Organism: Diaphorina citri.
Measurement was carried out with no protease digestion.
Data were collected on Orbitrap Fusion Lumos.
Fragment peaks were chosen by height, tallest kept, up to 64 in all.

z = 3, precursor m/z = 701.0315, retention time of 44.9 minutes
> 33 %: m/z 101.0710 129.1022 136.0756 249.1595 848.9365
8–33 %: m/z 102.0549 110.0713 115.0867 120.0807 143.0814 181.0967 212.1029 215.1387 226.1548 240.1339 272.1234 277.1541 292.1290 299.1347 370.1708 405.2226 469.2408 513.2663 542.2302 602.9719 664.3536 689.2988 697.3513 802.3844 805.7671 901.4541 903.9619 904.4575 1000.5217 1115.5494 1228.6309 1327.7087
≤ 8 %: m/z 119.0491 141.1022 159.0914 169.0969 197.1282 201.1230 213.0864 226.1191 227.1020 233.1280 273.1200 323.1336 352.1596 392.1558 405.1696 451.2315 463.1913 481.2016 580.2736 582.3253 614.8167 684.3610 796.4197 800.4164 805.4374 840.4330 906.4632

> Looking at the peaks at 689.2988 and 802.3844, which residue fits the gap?
Subtraction gives 113.0856, which matches the residue mass of leucine or isoleucine (L/I) (113.0841).

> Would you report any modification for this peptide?
No modifications to list.

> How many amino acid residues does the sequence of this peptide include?
18 residues.

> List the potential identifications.
IYQPNSAVLDVVIFHRDD - almost certain, 99%

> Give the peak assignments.
| m/z | ion |
|---|---|
| 101.0710 | imm Q |
| 110.0713 | imm H |
| 120.0807 | imm F |
| 136.0756 | imm Y |
| 212.1029 | PN internal |
| 226.1191 | QP internal |
| 249.1595 | a2 |
| 273.1200 | NSA internal |
| 277.1541 | b2 |
| 292.1290 | YQ internal |
| 299.1347 | PNS internal |
| 370.1708 | PNSA internal |
| 405.1696 | y3 |
| 451.2315 | y7++ |
| 469.2408 | PNSAV internal |
| 542.2302 | y4 |
| 582.3253 | PNSAVL internal |
| 614.8167 | y10++ |
| 664.3536 | y11++ |
| 689.2988 | y5 |
| 800.4164 | y14++ |
| 802.3844 | y6 |
| 840.4330 | b15-NH3++ |
| 848.9365 | y15++ |
| 901.4541 | y7 |
| 903.9619 | y16-H2O++ |
| 904.4575 | y16-NH3++ |
| 1000.5217 | y8 |
| 1115.5494 | y9 |
| 1228.6309 | y10 |
| 1327.7087 | y11 |